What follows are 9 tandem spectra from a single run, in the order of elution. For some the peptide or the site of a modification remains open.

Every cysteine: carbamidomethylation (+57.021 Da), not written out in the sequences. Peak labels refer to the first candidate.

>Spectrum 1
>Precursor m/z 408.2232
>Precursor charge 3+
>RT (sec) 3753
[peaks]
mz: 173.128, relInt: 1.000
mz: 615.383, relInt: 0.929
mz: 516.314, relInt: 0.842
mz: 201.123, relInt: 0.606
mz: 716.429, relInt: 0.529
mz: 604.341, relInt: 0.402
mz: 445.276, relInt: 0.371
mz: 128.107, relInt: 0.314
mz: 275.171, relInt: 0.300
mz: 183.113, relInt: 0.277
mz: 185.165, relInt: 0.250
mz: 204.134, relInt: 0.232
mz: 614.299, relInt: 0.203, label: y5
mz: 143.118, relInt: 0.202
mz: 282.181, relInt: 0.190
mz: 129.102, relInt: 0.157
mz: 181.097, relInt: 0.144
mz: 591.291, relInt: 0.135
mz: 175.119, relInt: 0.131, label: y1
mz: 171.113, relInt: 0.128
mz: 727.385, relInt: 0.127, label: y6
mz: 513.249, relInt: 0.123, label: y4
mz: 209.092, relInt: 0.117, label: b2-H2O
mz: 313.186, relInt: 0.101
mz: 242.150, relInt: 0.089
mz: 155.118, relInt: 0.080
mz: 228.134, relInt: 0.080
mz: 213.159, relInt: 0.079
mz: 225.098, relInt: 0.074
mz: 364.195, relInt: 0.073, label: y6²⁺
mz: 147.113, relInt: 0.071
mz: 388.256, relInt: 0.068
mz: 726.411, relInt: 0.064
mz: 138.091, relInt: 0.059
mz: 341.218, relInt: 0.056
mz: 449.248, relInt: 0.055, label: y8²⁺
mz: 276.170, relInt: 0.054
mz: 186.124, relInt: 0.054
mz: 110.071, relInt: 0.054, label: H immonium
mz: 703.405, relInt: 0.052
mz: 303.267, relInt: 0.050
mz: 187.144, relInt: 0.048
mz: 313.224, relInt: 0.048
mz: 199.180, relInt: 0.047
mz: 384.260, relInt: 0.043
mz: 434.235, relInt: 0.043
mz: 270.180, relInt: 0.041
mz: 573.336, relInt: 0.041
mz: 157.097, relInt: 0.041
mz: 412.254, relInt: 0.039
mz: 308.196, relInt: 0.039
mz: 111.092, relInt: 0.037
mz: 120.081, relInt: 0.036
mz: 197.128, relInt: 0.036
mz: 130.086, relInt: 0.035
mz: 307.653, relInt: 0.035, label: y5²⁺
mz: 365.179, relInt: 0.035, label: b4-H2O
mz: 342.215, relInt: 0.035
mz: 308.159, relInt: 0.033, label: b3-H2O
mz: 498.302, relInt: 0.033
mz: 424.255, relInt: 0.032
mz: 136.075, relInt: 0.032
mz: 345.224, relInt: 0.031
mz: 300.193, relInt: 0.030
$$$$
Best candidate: EPVGILTSNHR
Probability correct: 90%
Probably co-isolated: VTVAGLAGK, 2+, precursor 408.25. Ions: y1 147.113, b2 201.123, y2 204.134, y3 275.171, b3 300.193, y4 388.256, y5 445.276, y6 516.314, y7 615.383, y8 716.429

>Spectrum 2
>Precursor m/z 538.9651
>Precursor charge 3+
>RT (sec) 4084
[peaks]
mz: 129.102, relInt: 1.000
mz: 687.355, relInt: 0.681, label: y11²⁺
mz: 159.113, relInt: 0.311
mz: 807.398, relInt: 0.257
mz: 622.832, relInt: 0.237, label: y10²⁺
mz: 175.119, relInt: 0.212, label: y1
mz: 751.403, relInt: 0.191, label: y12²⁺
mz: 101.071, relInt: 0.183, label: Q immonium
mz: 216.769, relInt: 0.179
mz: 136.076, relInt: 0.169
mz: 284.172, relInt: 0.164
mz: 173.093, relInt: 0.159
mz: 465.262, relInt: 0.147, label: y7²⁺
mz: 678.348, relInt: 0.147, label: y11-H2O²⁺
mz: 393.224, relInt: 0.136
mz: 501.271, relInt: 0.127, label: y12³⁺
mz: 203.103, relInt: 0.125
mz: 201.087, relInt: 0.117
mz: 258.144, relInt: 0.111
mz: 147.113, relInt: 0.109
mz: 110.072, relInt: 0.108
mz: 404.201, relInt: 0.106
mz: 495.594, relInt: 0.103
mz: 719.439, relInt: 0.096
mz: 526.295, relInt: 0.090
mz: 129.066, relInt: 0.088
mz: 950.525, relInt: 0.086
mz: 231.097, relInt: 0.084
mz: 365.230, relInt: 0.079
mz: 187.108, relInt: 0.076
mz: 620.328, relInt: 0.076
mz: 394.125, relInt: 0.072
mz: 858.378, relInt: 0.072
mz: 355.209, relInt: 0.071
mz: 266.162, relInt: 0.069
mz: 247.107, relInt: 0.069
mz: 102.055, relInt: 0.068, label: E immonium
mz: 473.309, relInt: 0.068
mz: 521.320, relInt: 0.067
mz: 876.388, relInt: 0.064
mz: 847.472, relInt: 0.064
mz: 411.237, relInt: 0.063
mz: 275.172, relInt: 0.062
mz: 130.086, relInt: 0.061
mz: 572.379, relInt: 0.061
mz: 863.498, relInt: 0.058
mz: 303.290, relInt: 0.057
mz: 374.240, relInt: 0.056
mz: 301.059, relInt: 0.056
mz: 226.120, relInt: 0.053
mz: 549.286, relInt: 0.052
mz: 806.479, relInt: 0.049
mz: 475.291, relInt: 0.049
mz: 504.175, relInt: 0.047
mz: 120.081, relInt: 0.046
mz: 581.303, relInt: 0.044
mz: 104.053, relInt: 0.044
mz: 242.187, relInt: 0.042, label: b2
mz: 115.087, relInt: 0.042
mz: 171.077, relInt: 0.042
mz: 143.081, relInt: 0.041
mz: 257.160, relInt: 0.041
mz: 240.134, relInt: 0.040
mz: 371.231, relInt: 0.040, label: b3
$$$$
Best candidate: IKETVDQVEELRR
Probability correct: 90%
Probably co-isolated: GASGSFVVVQK, 2+, precursor 539.80. Ions: b2 129.066, y1 147.113, y2 275.172, y3 374.240, y4 473.309, y5 572.379, y7 806.479, y8 863.498, y9 950.525

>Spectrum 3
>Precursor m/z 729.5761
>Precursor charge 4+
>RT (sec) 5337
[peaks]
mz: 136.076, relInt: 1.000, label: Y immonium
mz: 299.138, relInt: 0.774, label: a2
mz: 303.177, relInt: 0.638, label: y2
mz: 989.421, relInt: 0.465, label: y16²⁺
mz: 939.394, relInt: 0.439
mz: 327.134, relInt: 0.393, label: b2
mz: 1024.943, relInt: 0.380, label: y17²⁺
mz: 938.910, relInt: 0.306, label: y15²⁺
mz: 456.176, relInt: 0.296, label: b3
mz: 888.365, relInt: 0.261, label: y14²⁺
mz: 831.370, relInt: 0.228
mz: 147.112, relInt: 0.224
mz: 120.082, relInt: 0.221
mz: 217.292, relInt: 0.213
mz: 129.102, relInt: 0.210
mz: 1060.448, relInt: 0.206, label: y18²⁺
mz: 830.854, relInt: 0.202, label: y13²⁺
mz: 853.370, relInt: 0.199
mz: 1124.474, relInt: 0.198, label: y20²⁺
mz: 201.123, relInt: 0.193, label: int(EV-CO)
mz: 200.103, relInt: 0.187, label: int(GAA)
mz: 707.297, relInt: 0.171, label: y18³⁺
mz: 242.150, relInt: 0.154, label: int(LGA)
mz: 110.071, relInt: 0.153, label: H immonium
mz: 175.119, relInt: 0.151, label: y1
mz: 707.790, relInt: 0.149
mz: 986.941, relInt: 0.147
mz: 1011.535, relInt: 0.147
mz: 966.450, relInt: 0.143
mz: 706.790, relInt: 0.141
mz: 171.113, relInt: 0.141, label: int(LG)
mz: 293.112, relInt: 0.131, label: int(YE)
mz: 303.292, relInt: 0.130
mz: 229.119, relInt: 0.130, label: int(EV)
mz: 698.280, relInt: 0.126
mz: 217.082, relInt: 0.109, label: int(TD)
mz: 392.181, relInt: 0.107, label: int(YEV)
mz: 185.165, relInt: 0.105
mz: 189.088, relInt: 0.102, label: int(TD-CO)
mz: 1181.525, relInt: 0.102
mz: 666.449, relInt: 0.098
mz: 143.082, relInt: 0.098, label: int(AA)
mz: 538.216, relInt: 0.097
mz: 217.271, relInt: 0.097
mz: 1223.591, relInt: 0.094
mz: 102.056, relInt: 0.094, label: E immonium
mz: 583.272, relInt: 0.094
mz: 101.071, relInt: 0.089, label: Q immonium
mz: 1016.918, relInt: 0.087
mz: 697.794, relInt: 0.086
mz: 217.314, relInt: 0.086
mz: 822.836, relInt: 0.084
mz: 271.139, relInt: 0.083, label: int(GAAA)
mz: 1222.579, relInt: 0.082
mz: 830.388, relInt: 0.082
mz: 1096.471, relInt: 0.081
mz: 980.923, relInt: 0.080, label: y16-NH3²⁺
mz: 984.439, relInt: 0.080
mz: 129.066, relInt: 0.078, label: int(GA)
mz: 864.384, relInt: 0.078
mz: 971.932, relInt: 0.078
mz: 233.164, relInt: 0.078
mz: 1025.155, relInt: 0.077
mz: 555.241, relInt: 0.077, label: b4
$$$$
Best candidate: YYEVLGAAATTDYNNNHEGREEDQR
Probability correct: 99%

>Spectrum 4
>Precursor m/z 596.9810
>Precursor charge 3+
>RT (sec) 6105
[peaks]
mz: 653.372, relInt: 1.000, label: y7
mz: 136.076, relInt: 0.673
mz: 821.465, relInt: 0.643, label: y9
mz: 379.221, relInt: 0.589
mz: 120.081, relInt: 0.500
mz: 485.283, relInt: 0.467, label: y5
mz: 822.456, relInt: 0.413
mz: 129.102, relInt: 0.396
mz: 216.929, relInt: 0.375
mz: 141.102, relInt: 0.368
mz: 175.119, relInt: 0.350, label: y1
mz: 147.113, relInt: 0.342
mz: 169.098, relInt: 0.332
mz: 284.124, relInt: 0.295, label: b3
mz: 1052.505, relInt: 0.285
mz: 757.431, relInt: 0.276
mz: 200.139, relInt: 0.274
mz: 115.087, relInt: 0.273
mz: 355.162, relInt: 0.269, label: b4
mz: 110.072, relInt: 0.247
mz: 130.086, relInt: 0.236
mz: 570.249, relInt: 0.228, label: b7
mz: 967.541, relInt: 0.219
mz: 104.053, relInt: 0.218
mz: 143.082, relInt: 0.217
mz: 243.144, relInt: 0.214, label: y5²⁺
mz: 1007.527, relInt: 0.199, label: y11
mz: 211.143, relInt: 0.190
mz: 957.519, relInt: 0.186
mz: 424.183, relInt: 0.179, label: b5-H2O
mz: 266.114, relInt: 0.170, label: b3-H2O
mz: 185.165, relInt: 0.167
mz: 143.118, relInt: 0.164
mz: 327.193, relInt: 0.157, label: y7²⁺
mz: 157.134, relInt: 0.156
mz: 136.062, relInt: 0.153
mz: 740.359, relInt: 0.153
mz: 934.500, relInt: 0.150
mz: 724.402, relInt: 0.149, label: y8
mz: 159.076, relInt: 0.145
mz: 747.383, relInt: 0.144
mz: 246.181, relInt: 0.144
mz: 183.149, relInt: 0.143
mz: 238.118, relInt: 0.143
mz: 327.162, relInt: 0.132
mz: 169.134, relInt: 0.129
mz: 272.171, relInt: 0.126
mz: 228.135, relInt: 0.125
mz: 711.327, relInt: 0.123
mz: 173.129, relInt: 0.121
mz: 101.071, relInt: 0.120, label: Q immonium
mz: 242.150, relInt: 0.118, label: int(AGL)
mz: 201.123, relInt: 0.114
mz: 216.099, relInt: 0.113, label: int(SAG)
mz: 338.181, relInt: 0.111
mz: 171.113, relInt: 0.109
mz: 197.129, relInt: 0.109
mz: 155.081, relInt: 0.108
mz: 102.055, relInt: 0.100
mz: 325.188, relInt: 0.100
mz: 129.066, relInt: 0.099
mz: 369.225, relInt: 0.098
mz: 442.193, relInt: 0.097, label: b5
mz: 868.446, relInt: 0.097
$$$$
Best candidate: (pyro)-QTAASAGLVDAPAPAPAAAR
Probability correct: 99%

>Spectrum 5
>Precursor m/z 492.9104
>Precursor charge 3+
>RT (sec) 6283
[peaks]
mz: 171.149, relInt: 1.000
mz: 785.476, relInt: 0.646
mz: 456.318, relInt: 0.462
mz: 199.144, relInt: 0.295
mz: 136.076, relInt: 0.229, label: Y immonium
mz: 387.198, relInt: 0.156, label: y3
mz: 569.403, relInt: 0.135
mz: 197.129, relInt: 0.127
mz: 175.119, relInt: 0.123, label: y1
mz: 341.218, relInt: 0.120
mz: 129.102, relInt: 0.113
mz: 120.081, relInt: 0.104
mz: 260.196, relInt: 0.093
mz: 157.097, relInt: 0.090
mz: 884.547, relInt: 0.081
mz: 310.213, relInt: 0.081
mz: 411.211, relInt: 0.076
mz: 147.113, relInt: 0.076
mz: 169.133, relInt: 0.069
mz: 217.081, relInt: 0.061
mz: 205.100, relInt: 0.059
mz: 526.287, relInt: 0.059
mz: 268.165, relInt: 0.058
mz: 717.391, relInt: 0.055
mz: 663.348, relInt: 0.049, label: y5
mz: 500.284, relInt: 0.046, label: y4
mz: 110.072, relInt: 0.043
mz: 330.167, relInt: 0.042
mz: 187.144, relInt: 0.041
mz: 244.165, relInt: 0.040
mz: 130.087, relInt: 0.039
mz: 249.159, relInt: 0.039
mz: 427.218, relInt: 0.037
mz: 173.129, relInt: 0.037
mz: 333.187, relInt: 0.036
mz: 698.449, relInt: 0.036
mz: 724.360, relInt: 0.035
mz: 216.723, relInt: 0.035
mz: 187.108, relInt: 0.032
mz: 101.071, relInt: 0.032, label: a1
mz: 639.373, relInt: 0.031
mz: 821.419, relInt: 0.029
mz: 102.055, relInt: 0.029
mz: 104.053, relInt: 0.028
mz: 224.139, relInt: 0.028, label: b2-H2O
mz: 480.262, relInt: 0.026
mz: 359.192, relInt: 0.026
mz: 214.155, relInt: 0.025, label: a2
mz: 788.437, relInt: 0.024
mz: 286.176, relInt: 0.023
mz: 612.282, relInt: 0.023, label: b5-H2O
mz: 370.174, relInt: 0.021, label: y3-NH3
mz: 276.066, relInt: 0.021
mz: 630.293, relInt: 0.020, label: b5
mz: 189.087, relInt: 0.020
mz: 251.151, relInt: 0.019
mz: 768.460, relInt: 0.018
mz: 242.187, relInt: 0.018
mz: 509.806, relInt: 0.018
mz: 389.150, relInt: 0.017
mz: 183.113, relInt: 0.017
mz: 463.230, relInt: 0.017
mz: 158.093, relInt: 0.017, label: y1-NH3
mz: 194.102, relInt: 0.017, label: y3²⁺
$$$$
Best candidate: QLICDPSYIPDR
Probability correct: 90%

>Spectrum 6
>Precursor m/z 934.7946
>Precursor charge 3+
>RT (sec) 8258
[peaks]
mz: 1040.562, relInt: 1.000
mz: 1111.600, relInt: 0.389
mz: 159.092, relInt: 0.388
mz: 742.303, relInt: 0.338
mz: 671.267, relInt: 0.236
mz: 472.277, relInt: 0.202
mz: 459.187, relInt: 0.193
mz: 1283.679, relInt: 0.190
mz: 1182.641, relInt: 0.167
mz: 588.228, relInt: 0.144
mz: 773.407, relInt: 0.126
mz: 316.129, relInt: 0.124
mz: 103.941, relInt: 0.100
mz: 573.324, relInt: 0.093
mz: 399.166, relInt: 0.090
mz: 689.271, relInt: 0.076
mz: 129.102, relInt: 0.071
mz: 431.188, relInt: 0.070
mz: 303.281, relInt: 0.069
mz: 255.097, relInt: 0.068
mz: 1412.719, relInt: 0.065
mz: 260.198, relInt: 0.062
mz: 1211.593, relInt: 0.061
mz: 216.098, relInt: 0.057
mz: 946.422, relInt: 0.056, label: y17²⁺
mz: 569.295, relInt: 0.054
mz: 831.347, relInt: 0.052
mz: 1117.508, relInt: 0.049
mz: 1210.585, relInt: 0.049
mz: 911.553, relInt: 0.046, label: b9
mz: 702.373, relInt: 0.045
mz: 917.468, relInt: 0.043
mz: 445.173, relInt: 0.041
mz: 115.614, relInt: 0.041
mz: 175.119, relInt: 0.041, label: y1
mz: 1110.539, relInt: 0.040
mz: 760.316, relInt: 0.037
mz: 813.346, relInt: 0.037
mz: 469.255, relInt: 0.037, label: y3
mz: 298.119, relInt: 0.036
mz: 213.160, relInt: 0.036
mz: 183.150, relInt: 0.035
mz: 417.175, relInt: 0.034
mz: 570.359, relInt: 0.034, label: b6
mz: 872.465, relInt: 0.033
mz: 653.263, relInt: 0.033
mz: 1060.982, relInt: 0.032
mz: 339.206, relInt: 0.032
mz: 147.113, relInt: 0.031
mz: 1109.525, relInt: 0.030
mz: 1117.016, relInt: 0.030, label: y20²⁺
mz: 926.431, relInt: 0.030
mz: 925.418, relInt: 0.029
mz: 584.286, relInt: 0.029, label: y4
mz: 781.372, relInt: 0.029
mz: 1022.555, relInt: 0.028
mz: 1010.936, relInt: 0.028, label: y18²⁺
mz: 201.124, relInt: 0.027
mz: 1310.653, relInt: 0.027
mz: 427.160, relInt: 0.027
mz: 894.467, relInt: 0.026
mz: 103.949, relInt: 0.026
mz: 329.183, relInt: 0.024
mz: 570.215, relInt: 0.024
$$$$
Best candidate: KTVAGIIVEPIQSEGGDNHASDDFFR
Probability correct: 60%

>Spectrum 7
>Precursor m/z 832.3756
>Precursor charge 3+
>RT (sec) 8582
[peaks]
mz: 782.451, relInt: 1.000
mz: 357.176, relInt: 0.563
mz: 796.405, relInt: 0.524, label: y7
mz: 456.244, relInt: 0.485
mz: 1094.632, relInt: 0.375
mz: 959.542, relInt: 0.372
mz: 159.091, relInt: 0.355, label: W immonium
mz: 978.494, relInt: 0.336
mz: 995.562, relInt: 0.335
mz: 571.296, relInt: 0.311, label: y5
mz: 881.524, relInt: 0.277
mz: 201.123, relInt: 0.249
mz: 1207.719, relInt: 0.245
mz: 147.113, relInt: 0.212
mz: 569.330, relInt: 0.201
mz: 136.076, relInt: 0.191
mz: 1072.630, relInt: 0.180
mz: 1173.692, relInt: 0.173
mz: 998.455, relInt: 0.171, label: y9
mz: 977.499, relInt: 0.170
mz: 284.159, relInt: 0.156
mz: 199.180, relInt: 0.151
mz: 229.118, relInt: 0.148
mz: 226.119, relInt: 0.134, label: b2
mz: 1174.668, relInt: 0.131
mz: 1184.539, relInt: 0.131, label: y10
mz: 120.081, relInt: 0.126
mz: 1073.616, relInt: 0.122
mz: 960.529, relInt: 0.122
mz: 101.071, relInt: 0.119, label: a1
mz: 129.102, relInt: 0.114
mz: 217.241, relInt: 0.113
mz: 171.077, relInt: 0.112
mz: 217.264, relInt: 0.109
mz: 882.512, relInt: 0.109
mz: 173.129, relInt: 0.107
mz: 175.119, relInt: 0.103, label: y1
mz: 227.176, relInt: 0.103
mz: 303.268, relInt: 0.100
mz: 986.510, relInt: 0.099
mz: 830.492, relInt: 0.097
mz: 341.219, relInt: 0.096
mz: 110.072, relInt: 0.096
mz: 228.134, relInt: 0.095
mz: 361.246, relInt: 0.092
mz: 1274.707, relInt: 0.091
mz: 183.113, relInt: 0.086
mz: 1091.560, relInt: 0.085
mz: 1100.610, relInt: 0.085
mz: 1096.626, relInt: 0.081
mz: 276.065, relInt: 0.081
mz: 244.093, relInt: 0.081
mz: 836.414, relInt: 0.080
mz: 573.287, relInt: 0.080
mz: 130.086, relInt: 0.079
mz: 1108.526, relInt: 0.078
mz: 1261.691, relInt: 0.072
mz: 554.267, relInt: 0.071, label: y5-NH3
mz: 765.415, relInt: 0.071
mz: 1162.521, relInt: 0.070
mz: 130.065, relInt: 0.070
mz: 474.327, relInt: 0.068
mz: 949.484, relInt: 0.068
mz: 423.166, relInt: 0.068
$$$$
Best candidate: QPPDSGPMCDLLWSDPQPQNGR
Probability correct: 90%
Probably co-isolated: DIQVIVNVPPTIQAR, 2+, precursor 831.98. Ions: b2 229.118, b3 357.176, b4 456.244, b5 569.330, y7 782.451, y8 881.524, y9 995.562, y10 1094.632, y11 1207.719

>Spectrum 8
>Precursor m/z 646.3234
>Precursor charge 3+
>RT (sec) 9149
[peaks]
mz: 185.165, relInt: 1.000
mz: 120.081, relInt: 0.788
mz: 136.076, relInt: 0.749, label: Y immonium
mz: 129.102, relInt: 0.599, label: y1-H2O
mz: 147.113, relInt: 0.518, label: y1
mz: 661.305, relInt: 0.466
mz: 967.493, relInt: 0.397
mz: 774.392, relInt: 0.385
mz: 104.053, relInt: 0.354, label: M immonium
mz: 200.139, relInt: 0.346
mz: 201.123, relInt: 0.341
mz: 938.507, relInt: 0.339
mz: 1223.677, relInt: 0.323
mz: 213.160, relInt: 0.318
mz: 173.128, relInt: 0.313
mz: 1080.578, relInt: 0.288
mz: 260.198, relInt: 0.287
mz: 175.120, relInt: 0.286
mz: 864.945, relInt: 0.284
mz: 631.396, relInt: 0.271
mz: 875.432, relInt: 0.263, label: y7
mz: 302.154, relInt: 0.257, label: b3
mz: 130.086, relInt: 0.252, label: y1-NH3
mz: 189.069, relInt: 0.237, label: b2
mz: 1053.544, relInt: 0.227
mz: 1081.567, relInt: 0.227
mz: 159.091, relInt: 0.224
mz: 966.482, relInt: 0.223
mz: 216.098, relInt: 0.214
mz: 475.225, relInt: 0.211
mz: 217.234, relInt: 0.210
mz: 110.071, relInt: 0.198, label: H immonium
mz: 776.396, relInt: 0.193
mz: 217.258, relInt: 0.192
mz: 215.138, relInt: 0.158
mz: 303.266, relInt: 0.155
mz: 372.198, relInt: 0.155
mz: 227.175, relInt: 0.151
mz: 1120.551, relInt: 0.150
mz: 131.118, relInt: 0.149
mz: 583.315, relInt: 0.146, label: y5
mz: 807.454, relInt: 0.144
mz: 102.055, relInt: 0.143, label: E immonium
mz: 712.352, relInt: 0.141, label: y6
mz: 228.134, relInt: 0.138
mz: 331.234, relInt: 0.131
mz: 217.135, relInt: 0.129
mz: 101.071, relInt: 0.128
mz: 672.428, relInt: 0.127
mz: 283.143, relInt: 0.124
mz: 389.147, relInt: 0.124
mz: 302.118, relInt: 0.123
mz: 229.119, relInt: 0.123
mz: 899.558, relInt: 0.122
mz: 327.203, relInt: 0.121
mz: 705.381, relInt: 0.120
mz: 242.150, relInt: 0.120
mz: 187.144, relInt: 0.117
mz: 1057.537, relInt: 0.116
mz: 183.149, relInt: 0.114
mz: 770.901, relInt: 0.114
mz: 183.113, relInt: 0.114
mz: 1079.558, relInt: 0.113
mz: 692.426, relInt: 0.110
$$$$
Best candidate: MGLMSLTTNLYEGHIEK
Probability correct: 90%

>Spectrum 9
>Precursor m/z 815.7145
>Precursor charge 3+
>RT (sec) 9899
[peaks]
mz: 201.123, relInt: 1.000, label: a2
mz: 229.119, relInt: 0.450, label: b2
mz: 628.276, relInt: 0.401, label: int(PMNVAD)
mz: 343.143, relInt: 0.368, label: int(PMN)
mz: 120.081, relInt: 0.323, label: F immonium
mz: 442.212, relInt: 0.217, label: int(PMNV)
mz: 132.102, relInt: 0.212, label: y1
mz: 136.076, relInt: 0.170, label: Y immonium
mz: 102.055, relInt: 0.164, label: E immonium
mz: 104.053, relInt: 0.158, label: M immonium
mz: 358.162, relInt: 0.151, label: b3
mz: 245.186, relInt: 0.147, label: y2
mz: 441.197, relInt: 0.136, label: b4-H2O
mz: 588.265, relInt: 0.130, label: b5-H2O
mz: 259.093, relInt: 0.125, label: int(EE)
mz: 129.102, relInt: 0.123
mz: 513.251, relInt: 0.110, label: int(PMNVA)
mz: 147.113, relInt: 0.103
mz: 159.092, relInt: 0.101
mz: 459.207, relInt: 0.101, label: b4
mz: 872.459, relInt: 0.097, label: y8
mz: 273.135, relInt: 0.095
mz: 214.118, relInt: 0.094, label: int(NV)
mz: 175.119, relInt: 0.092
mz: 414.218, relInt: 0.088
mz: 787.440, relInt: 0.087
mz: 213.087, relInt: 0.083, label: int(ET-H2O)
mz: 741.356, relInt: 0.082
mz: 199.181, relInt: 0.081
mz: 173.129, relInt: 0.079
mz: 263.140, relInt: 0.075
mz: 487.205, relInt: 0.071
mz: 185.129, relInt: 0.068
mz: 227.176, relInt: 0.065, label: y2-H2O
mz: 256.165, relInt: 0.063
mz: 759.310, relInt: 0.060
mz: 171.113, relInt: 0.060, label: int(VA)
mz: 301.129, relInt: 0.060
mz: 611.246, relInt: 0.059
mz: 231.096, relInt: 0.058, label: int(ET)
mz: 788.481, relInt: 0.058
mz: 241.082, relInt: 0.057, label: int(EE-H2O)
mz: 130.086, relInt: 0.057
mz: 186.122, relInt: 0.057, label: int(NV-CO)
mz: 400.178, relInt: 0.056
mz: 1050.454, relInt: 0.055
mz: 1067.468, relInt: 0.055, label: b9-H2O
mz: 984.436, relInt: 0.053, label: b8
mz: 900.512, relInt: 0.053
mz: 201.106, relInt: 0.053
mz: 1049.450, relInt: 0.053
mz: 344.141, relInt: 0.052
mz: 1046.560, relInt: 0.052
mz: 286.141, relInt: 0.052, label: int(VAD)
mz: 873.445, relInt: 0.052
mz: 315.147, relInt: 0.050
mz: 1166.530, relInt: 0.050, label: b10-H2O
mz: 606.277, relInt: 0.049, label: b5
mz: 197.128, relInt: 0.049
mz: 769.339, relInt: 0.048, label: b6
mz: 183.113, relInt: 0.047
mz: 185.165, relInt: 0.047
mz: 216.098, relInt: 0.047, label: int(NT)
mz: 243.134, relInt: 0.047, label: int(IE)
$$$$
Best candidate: DIETFYNTTVEEMPMNVADLI
Probability correct: 90%

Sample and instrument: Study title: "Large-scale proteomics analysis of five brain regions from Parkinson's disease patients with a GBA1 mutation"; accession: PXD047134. The analysed material came from Homo sapiens. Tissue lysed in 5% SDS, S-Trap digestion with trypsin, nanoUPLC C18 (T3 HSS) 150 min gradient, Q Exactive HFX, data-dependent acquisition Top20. The sample: material: brain tissue; clinical group: control. Cleavage enzyme: trypsin. The technique used to fragment the peptides was HCD.